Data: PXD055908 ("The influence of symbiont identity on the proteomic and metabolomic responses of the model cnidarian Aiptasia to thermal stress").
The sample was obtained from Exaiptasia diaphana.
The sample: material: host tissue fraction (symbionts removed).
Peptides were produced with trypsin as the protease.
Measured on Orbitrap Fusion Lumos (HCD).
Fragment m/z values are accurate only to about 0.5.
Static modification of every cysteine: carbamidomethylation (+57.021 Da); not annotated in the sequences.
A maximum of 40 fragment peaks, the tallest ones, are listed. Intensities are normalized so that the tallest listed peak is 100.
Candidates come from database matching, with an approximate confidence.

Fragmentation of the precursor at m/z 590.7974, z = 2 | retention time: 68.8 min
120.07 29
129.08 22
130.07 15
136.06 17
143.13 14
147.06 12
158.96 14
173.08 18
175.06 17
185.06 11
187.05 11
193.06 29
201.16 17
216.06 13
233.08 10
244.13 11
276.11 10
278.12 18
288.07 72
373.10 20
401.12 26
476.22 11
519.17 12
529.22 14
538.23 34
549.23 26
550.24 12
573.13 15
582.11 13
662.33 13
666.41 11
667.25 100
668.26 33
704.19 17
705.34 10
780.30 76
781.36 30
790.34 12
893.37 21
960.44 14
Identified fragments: 175.06 y1 +R; 538.23 y4 +SYI; 667.25 y5 +E; 780.30 y6 +I; 173.08 b2 +DG; 401.12 b4 +DL; 373.10 a4; 288.07 b3 or y2; 893.37 b8 or y7; 136.06 Imm-Y; 668.26 y5 isotope; 781.36 y6 isotope
Putative IDs:
1. DGDLIESYIR: 99%
PTMs: none
Elemental formula: C51H81N13O19
Calculated monoisotopic mass: 1179.5772 Da
Precursor error: +2.6 ppm
Cleavages seen: 5 of 9
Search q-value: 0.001
From protein: UMP-CMP kinase (A0A913X6S0)
Position in protein: 70-79